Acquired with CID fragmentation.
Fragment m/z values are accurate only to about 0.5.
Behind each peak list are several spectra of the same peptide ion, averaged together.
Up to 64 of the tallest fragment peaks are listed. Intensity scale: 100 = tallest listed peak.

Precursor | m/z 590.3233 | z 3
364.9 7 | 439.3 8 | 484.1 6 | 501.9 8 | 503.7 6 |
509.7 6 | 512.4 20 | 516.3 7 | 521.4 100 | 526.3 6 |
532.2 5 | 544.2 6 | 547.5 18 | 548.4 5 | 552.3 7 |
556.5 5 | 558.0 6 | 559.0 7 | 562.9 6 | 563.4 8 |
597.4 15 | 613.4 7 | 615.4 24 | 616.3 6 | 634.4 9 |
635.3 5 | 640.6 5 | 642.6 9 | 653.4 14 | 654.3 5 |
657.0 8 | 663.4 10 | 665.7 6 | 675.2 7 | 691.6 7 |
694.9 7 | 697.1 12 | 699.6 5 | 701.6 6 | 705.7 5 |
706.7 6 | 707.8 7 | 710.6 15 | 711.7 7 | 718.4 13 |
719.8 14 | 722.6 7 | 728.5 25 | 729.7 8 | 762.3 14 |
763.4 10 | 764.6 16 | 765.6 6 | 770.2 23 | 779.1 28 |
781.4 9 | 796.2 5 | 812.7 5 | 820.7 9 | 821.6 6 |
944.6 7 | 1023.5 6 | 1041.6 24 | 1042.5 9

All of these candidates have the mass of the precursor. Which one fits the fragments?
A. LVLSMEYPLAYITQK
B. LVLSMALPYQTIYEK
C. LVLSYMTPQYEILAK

B, peptide LVLSMALPYQTIYEK. Ion types: b and y; matched: 5 for A, 13 for B and 5 for C.

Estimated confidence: 0.99
Fragment ions: 364.9 is b7++, 439.3 is y3, 512.4 is y8-H2O++, 521.4 is y8++, 552.3 is y4, 559.0 is b10++, 597.4 is b6-H2O, 613.4 is y10++, 615.4 is b6, 616.3 is b6 iso1, 653.4 is y5, 654.3 is y5 iso1, 722.6 is y12++, 728.5 is b7, 779.1 is y13++, 781.4 is y6, 944.6 is y7, 1041.6 is y8, 1042.5 is y8 iso1